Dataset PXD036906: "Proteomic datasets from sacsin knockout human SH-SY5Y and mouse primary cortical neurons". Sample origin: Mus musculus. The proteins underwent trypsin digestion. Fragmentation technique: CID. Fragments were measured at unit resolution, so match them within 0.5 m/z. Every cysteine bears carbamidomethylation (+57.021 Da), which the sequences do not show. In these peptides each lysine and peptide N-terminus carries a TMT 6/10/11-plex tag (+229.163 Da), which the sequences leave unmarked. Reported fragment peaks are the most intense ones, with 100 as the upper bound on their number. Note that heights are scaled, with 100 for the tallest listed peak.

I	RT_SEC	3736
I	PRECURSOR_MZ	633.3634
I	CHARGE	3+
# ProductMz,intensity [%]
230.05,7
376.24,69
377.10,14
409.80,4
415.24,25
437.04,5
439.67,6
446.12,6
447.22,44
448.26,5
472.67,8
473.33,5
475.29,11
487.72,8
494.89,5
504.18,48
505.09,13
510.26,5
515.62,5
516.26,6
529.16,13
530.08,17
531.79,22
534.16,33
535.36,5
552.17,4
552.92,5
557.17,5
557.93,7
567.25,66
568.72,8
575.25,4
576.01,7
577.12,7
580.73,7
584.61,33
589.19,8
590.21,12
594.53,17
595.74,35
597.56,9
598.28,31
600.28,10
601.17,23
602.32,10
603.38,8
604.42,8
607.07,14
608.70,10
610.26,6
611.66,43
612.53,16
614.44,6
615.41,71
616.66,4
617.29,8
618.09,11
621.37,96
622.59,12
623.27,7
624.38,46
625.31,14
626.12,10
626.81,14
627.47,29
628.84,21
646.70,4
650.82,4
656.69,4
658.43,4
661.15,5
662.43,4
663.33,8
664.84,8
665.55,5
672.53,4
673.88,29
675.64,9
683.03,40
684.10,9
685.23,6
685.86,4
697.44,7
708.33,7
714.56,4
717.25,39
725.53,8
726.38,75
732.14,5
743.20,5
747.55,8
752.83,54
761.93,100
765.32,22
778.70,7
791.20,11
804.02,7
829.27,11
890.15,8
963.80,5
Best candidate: HDPSVIAIAGSSSAK
Chance of being right: 99%
Elemental formula: C77[13C]8H142N20[15N]2O26
Intensity explained: 45%
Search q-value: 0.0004
Protein match: Nuclear pore complex protein Nup160 (Nup160, Q9Z0W3)
Protein positions: 1165-1179
Taxon: Mus musculus
Precursor neutral mass: 1897.068 Da
Peaks accounted for:
y1 376.24
y1 isotope 377.10
y2 447.22
y2 isotope 448.26
y8²⁺ or b7²⁺ 475.29
y3-H2O 516.26
b8²⁺ 531.79
y3 534.16
y3 isotope 535.36
y10²⁺ or b9²⁺ 567.25
b10²⁺ 595.74
y4 621.37
p-H2O³⁺ 627.47
b12-H2O²⁺ 673.88
b12²⁺ 683.03
y5 708.33
b13²⁺ 726.38
b14-H2O²⁺ 752.83
b14²⁺ 761.93
y6 or b5 765.32